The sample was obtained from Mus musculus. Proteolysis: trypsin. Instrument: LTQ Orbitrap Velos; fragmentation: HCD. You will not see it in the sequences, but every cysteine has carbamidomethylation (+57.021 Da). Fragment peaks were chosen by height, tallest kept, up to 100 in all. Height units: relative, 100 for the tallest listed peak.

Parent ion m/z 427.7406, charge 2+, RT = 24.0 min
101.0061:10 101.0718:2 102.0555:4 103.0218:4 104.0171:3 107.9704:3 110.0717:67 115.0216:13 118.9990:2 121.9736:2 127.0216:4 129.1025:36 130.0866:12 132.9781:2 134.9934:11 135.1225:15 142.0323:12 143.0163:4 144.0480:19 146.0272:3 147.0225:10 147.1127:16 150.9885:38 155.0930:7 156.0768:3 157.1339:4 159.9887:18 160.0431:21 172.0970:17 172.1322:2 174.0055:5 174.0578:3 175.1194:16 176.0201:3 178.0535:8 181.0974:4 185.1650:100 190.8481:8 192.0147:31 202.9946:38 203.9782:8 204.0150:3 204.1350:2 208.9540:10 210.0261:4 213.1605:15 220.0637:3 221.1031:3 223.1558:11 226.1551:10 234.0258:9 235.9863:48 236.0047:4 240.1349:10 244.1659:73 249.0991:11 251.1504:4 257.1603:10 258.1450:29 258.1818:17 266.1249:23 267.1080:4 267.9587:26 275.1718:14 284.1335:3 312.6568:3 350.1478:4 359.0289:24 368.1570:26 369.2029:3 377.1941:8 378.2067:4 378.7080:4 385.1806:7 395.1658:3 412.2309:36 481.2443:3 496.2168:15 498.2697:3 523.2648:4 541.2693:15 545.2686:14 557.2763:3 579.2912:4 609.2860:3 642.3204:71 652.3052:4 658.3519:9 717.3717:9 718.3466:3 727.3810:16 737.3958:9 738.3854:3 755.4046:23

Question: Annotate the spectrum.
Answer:
y1: 147.1127
y2: 275.1718
y3: 412.2309
y4: 541.2693
y5: 642.3204
y6: 755.4046
y6++: 378.2067
b2: 213.1605
y1-H2O: 129.1025
y1-NH3: 130.0866
y2-H2O: 257.1603
y2-NH3: 258.1450
y4-H2O: 523.2648
y5-H2O++: 312.6568
y6-H2O: 737.3958
y6-NH3: 738.3854
y6-H2O++: 369.2029
a2: 185.1650
int TEH-H2O: 350.1478
int TEH: 368.1570
int EHQ: 395.1658
int LTEH: 481.2443
int TEHQ: 496.2168
imm(Q): 101.0718
imm(E): 102.0555
imm(H): 110.0717

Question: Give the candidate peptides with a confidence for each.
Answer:
#1 VLTEHQK (prob. 99%)

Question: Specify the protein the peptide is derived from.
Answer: Telomere-associated protein RIF1 (Rif1, Q6PR54), residues 1060 to 1066.

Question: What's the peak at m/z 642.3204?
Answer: m/z 642.3204 is y5: the last 5 residues (TEHQK), charge 1+.